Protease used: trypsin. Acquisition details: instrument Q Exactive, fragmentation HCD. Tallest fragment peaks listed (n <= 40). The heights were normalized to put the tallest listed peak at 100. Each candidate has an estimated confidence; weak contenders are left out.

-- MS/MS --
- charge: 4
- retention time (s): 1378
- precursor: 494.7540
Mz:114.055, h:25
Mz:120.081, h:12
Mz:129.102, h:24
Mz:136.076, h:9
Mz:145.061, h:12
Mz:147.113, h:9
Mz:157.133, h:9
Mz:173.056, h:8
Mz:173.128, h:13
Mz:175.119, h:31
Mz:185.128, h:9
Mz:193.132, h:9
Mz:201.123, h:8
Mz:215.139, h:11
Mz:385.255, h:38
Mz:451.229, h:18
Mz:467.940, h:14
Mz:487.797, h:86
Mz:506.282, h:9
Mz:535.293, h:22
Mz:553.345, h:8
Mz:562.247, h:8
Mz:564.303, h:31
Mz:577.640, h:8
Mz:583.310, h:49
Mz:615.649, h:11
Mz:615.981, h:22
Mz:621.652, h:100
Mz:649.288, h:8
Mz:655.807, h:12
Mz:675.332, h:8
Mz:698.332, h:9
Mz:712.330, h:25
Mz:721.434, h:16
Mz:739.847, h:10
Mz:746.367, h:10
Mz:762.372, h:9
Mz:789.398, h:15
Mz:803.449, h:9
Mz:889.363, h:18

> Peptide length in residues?
Peptide length = 19 residues.

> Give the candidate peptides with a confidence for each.
(ac)-ADGSSDAAREPRPAPAPIR [0.99]

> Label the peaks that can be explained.
175.119 (y1) | 385.255 (y3) | 193.132 (y3++) | 553.345 (y5) | 721.434 (y7) | 487.797 (y9++) | 467.940 (y13+++) | 506.282 (y14+++) | 535.293 (y15+++) | 564.303 (y16+++) | 583.310 (y17+++) | 621.652 (y18+++) | 114.055 (b1) | 712.330 (b14++) | 145.061 (int. GS) | 173.056 (int. DG)

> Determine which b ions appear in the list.
b1 and b14.

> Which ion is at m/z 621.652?
m/z 621.652 is due to y18+++, that is, the last 18 residues (DGSSDAAREPRPAPAPIR), charge 3+.

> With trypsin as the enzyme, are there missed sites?
The missed-cleavage count is 1, with no cut after R9.